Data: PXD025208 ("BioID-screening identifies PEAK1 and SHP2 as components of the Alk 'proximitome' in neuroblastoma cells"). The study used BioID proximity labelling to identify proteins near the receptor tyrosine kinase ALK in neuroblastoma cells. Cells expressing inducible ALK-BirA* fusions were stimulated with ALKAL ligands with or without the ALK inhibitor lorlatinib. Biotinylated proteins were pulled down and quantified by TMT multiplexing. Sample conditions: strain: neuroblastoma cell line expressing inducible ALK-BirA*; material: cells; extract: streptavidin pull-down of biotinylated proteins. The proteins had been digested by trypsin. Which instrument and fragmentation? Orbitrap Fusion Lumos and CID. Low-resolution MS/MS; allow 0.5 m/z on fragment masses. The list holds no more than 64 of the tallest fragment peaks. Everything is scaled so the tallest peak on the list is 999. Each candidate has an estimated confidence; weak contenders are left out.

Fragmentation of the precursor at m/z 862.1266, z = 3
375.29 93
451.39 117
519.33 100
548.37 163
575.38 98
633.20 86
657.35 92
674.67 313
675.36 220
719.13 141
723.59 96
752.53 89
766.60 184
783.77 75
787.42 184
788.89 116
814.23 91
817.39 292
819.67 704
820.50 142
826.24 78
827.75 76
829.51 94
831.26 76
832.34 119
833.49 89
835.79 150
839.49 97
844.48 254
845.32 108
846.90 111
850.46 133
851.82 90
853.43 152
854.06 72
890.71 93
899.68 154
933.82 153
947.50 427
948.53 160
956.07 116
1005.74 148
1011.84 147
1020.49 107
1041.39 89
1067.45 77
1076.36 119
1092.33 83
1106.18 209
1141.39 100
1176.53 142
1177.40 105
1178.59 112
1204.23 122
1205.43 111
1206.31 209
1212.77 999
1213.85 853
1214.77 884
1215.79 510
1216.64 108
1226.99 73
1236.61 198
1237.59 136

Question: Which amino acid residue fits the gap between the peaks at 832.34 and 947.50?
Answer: Gap 115.16: aspartate (D), residue mass 115.03.

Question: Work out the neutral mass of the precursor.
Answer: 2583.358 Da [(m/z − 1.00728) × 3].

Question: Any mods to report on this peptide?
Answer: Yes, the following: a TMTpro tag on the N-terminus and a TMTpro tag on K10.

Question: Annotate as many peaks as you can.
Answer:
- y3 +AER, 375.29
- y5 +AE, 575.38
- y7 +IV, 787.42
- y12++, 819.67
- y14++ +ID, 933.82
- y16++ +GV, 1011.84
- y17++ +E, 1076.36
- b5, 832.34
- b6 +D, 947.50
- b9 +SSD, 1236.61
- b11++ +K[TMTpro]E, 899.68
- b12++ +I, 956.07
- b13++ +V, 1005.74
- b14++ +A, 1041.39
- b16++ +EA, 1141.39
- y6-NH3, 657.35
- b10-H2O++, 826.24
- b11-H2O++, 890.71
- b6 isotope, 948.53
- b9 isotope, 1237.59

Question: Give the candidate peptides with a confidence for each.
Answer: [TMTpro]-EEGVIDSSDK[TMTpro]EIVAEAER
Confidence in the match: high

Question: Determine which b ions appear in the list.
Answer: b5, b6, b9, b11, b12, b13, b14 and b16.

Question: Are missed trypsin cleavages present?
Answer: Yes: after K10 (1 in all).

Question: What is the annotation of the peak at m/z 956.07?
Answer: m/z 956.07 is b12++: the first 12 residues (EEGVIDSSDKEI), charge 2+.

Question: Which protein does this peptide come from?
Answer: Eukaryotic translation initiation factor 5 (EIF5, P55010), residues 252 to 269.